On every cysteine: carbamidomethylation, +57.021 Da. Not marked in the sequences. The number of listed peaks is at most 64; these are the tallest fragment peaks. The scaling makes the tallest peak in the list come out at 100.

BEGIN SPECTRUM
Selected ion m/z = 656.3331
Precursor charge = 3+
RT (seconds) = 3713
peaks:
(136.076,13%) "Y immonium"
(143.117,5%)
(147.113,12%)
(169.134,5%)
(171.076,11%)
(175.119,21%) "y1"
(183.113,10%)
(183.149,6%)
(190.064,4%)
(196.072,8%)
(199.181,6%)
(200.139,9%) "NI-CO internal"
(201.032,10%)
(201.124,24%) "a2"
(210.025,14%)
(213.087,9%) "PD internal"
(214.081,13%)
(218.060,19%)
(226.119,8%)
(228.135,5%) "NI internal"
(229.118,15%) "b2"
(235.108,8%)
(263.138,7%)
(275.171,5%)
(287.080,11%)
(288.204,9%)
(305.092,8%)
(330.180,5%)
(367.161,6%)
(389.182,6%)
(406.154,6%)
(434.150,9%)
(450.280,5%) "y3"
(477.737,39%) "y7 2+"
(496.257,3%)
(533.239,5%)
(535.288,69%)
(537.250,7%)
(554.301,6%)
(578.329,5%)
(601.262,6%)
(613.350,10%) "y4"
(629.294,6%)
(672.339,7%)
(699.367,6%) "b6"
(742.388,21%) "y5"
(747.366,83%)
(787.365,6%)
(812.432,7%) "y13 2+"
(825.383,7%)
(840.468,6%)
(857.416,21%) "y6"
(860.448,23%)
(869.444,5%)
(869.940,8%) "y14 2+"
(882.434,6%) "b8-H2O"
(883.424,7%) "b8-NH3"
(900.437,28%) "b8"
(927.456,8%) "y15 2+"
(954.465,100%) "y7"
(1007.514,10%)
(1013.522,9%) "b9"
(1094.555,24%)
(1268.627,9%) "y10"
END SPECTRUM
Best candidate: LDN(deam)NKISNIPDEYFKR [85%] / LDNN(deam)KISNIPDEYFKR [15%]
Mods: deamidation on N3
Calculated monoisotopic mass: 1965.9796 Da
Matched intensity: 44%
Protein match: Lumican (LUM, P51884)
Organism: Homo sapiens
Observed mass: 1965.977 Da
Stretches of unproven order: N4-I6, S7-N8, F14-K15

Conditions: Sample species: Homo sapiens. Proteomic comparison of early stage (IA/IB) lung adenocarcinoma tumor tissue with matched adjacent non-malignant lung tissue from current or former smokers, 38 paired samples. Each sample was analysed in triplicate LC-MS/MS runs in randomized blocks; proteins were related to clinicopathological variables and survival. Recorded for this sample: material: lung tissue; clinical group: adjacent non-malignant lung tissue; method: nanoLC-MS/MS, Q Exactive Plus, data-dependent, label-free. Ion dissociation was performed by HCD.